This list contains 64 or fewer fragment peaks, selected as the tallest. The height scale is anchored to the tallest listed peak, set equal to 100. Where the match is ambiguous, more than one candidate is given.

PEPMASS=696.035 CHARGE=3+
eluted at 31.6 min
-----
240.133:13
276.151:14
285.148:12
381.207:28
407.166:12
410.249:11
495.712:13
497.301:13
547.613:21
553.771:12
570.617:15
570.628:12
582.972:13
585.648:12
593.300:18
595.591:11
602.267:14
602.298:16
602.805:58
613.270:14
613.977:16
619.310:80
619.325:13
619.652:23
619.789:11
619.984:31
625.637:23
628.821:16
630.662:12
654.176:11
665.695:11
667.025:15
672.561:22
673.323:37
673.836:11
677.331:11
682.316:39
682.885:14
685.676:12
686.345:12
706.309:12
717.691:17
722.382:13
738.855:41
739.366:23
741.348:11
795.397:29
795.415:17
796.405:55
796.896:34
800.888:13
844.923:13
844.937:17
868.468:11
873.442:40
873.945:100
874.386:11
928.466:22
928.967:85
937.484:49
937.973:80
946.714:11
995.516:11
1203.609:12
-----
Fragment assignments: y2 +EK = 276.15, y7 = 868.47, y9++ +HT = 553.77, y10 +P = 1203.61, y10++ = 602.30, y11++ +C[Carbamidomethyl] = 682.32, y12++ +L = 738.86, y13++ +L = 795.42, y14++ +V = 844.94, y15++ +G = 873.44, y16++ +Q = 937.48, b5 = 497.30, y10-H2O++ = 593.30, y11-H2O++ = 673.32, y16-H2O++ = 928.47, y16-NH3++ = 928.97, b4-NH3 = 381.21
Candidate sequences:
#1 VIQGVLLC[Carbamidomethyl]PHTHLQDVEK, probability 0.99
Chemical formula: C92H152N26O27S
Calculated mass: 2085.1041 Da
Matched intensity: 32%
Bonds covered: 10 of 17
Measured neutral mass: 2085.083 Da
Residues whose order the peaks leave open: V1-I2, H10-T11, H12-V16, E17-K18

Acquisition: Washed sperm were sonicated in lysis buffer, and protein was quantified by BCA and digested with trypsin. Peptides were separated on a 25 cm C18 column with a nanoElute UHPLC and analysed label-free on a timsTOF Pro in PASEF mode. Sample details: organism: Macaca fascicularis; material: sperm. The enzyme used for digestion was trypsin. Note that the instrument was timsTOF Pro.